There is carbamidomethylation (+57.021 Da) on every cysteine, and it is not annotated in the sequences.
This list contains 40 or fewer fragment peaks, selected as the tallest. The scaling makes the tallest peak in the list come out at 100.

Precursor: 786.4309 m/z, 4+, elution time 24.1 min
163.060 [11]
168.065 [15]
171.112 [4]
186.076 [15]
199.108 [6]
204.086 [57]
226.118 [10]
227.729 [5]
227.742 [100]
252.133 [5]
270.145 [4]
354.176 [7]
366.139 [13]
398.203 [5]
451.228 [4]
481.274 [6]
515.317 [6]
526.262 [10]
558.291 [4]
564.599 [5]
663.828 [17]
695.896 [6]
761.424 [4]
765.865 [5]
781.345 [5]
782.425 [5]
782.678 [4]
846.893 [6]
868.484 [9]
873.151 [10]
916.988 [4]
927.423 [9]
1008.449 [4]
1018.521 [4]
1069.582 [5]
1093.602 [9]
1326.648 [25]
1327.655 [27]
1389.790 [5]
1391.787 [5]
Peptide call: TPAQQPGPTKPSPQQPIPAKPQPQQPVATK
Confidence: 90%
Chemical formula: C140H228N40O42
Matched intensity: 17%
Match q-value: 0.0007
Precursor neutral mass: 3141.694 Da
Order not fixed by the main ion series: T1-P2, P6-I17, P18-K20, P21-Q22, P23-Q25, P26-K30
Annotation: {"y25+++": 873.151, "b5": 526.262, "y10": 1093.602, "y8": 868.484, "b2": 199.108, "y5": 515.317, "b4": 398.203, "y13": 1389.790, "b3-H2O": 252.133, "b3": 270.145, "b18-H2O++": 916.988, "a2": 171.112}

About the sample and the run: The digesting enzyme was trypsin. Fragment ions were generated by HCD.